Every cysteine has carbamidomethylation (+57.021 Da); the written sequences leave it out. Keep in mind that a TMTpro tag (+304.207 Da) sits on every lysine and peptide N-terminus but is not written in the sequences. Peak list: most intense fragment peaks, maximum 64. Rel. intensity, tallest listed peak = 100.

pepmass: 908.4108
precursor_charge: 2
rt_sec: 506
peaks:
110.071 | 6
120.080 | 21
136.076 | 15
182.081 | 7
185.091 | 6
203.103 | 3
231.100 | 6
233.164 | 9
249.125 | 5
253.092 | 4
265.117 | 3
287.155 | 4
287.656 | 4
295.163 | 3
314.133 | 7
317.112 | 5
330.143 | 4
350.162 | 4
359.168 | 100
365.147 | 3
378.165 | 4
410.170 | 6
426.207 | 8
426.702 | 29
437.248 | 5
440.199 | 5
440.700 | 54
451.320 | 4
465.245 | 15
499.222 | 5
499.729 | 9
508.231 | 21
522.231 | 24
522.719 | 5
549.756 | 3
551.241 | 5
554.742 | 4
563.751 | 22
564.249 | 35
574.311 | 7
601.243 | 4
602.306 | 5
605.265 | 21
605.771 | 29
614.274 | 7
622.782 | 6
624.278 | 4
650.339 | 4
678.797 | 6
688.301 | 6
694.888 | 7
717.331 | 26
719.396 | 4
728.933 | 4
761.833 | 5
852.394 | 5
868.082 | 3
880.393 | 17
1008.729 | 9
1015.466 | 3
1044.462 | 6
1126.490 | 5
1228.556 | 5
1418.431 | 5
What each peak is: 182.08 y1; 295.16 y2; 465.25 b1; 602.31 b2; 717.33 b3; 880.39 b4; 522.23 b5²⁺; 1126.49 b6-H2O; 563.75 b6-H2O²⁺; 614.27 b7-H2O²⁺; 678.80 b8-H2O²⁺; 437.25 a1; 574.31 a2; 852.39 a4; 378.17 TEF internal; 110.07 Imm-H; 120.08 Imm-F; 136.08 Imm-Y
Hits:
  CHDYYTTEFLY (99%)
Calculated mass: 1814.8146 Da
Share of listed intensity explained: 29%
Bonds covered: 7 of 10
Species: Homo sapiens
Observed mass: 1814.807 Da
Residues the ladder does not order: T6-F9

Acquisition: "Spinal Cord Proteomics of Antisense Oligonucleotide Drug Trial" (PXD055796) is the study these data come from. The sample comes from Homo sapiens. Experimental condition: run type: fraction series; material: spinal cord tissue; extract: high-pH reversed-phase peptide fraction; fraction: 56. The peptides result from digestion with trypsin. The mass spectrometer used was Orbitrap Astral, with HCD as the fragmentation method.